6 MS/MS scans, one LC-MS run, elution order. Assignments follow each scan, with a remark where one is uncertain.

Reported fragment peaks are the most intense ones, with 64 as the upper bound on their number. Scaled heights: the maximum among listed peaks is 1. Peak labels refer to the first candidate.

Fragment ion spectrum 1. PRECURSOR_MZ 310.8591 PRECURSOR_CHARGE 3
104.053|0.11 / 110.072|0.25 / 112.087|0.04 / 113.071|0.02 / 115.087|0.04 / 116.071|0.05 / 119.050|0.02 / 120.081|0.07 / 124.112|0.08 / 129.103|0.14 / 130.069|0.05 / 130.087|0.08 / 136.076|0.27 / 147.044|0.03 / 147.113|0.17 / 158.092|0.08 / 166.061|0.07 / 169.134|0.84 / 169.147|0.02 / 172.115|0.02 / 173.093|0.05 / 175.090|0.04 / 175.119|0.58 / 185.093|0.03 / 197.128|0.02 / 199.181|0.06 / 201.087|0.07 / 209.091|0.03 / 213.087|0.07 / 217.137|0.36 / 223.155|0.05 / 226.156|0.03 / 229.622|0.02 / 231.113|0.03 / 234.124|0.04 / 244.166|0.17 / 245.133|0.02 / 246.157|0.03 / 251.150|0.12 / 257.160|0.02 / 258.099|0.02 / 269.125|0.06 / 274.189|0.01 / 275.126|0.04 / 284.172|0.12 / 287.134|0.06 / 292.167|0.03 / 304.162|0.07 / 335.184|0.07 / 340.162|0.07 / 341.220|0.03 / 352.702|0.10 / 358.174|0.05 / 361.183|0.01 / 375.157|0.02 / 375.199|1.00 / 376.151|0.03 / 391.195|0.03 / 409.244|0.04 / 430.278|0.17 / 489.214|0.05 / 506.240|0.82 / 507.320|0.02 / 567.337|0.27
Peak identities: 175.119: y1, 274.189: y2, 430.278: y4, 567.337: y5, 284.172: y5^2, 352.702: y6^2, 409.244: y7^2, 251.150: b4^2, 158.092: y1-17, 257.160: y2-17, 199.181: a2, 110.072: imm. H, 112.087: imm. R-17
Peptide: LLHHGVVR
Confidence in the match: 0.99

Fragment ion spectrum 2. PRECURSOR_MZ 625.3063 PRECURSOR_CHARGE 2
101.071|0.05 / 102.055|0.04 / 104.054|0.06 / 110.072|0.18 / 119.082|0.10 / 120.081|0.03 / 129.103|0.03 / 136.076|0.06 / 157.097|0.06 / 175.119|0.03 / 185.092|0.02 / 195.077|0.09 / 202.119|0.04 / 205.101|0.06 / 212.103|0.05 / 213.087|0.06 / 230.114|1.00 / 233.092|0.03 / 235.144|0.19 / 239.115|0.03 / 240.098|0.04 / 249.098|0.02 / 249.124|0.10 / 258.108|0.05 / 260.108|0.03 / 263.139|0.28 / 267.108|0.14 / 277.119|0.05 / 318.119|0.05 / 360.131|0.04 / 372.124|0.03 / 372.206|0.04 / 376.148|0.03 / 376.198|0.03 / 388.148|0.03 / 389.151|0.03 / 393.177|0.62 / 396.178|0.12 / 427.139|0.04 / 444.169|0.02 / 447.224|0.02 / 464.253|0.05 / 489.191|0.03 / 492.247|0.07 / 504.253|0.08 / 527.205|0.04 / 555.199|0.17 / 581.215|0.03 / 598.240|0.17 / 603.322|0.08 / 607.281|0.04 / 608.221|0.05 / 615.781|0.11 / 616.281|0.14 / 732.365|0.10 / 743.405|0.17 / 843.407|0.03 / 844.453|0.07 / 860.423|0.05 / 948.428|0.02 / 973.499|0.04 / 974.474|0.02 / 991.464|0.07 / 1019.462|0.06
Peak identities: 743.405: y6, 372.206: y6^2, 844.453: y7, 973.499: y8, 277.119: b2, 129.103: y1-18, 388.148: b3-18, 102.055: a1, 249.124: a2, 120.081: imm. F
Peptide: EFETPEK(+57.02)ANK
Confidence in the match: 0.35
Lower-ranked matches: another sequence or form (prob. 0.65)

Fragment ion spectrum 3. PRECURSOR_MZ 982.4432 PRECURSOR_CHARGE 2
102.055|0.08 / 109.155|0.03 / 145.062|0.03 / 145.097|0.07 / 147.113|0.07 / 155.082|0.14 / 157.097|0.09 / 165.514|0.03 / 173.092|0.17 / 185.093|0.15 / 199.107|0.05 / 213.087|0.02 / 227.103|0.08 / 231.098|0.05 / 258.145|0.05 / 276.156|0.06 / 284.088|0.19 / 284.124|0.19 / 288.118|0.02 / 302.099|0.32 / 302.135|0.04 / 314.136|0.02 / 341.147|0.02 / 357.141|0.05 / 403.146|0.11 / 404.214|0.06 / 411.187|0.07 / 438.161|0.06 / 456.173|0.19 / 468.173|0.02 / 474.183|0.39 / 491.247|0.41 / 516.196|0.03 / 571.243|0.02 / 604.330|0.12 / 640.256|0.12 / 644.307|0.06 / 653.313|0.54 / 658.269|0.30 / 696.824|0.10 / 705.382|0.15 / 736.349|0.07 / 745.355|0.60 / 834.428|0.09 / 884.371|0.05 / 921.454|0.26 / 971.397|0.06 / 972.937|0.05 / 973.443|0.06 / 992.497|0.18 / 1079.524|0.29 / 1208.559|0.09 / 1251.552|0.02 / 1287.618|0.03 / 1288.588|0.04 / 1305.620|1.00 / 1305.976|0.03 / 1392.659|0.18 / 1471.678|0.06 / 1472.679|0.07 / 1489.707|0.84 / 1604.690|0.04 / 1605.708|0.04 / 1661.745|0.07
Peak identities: 147.113: y1, 276.156: y2, 404.214: y3, 491.247: y4, 604.330: y5, 705.382: y6, 834.428: y7, 921.454: y8, 992.497: y9, 1079.524: y10, 1208.559: y11, 1305.620: y12, 653.313: y12^2, 1392.659: y13, 696.824: y13^2, 1489.707: y14, 745.355: y14^2, 1661.745: y16, 173.092: b2, 302.135: b3, 474.183: b5, 658.269: b7, 884.371: b9, 971.397: b10, 258.145: y2-18, 1287.618: y12-18, 1288.588: y12-17, 644.307: y12-18^2, 1472.679: y14-17, 736.349: y14-18^2, 155.082: b2-18, 284.124: b3-18, 341.147: b4-18, 456.173: b5-18, 640.256: b7-18, 145.097: a2, 972.937: prec-18^2, 157.097: int. PS-28, 185.093: int. PS, 199.107: int. PE-28, 213.087: int. DP, 227.103: int. PE, 231.098: int. TE, 284.088: int. EGD-18, 288.118: int. TEG, 302.099: int. EGD, 314.136: int. SPE, 357.141: int. GDPS, 403.146: int. TEGD, 411.187: int. PSPE, 102.055: imm. E, 973.443: prec-18^2 isotope
Peptide: ATEGDPSPESASETISQEK picked at isotope +1
Confidence in the match: 0.99

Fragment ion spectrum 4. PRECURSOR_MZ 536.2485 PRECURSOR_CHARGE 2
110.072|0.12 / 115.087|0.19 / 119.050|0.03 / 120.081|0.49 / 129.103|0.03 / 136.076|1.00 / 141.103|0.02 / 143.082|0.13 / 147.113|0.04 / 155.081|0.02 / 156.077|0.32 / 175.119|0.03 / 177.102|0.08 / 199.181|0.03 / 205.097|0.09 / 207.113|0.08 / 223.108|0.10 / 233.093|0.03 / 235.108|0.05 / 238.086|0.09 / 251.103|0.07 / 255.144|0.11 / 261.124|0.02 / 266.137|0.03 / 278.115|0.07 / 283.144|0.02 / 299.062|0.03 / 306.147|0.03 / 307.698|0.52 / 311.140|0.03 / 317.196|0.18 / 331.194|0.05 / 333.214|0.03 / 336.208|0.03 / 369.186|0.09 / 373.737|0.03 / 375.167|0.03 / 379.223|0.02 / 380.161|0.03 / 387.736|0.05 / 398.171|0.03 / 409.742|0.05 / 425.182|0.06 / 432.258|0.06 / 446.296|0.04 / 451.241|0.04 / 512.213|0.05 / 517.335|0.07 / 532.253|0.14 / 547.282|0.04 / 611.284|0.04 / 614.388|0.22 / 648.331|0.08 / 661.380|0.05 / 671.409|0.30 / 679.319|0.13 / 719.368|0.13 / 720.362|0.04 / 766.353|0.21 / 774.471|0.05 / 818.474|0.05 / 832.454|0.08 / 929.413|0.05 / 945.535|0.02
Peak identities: 156.077: y1, 255.144: y2, 369.186: y3, 532.253: y4, 679.319: y5, 766.353: y6, 929.413: y7, 143.082: b2, 306.147: b3, 375.167: b4-18, 115.087: a2, 207.113: int. AY-28, 223.108: int. YS-28, 233.093: int. YS-18, 235.108: int. AY, 251.103: int. YS, 278.115: int. YN, 283.144: int. FY-28, 311.140: int. FY, 380.161: int. YSF-18, 398.171: int. YSF, 425.182: int. FYN, 512.213: int. SFYN, 110.072: imm. H, 120.081: imm. F, 136.076: imm. Y
Peptide: AAYSFYNVH
Confidence in the match: 0.99

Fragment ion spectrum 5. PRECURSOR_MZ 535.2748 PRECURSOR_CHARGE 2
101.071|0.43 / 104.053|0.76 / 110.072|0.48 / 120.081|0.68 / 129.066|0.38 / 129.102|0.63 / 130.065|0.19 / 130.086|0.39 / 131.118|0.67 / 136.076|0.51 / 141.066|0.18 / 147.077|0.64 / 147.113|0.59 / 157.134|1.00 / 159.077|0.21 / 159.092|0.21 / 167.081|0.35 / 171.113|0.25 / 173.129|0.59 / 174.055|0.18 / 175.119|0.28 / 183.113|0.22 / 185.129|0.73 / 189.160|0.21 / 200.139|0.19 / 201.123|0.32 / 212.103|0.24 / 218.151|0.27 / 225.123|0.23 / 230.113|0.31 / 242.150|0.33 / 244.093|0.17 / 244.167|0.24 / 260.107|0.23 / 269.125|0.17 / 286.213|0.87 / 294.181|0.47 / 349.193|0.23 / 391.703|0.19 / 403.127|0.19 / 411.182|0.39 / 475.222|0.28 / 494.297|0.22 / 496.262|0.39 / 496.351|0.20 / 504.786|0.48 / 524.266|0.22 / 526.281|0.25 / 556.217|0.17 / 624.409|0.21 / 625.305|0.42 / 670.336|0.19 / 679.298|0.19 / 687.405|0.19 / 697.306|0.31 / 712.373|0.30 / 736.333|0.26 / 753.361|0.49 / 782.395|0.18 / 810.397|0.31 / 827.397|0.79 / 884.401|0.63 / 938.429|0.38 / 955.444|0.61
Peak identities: 147.113: y1, 294.181: y2, 494.297: y4, 712.373: y6, 827.397: y7, 242.150: b2, 129.102: y1-18, 130.086: y1-17, 938.429: y8-17, 225.123: b2-17, 101.071: imm. Q, 104.053: imm. M, 120.081: imm. F
Peptide: LQDSMSIFK picked at isotope +1
Confidence in the match: 0.90

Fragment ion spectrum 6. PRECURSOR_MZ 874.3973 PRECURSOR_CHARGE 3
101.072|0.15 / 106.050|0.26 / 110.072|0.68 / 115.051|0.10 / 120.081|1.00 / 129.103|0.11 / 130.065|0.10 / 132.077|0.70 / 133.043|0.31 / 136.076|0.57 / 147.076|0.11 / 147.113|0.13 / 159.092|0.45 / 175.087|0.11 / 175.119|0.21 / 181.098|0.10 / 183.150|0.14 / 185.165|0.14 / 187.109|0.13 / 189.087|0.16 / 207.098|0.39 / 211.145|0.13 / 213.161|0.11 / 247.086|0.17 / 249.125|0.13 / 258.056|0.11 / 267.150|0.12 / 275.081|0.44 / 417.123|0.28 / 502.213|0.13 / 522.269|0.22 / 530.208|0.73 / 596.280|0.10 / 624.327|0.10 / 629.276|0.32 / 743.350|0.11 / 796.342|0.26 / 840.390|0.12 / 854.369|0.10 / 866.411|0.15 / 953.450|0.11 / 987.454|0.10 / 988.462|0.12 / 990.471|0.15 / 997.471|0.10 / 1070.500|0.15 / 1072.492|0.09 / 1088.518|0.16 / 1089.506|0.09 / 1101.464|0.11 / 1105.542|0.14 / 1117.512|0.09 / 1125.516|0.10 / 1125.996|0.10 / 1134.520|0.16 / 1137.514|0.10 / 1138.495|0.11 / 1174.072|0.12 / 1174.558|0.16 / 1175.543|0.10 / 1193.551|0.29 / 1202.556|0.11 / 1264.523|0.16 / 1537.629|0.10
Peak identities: 106.050: y1, 207.098: y2, 854.369: y7, 1193.551: y10, 275.081: b2, 796.342: b7, 1105.542: b10, 1134.520: b19^2, 189.087: y2-18, 1175.543: y10-18, 258.056: b2-17, 988.462: b9-18, 1088.518: b10-17, 1125.516: b19-18^2, 1125.996: b19-17^2, 247.086: a2, 183.150: int. PL-28, 185.165: int. LV-28, 211.145: int. PL, 213.161: int. LV, 249.125: int. FT, 110.072: imm. H, 120.081: imm. F, 133.043: imm. C(cam), 136.076: imm. Y
Peptide: NC(+57.02)GDLVHPLVYC(+57.02)PELHFSEFTS
Confidence in the match: 0.90

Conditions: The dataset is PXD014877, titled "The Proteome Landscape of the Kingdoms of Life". Automated in-StageTip (PreOmics iST) lysis, reduction and alkylation at 95 °C, trypsin/LysC digestion; eukaryotic peptides fractionated into 8 high-pH reversed-phase fractions; nanoLC on uPAC micropillar columns, label-free DDA on Q Exactive HF-X. Peptides were generated by digestion with trypsin. Peptide fragmentation: HCD.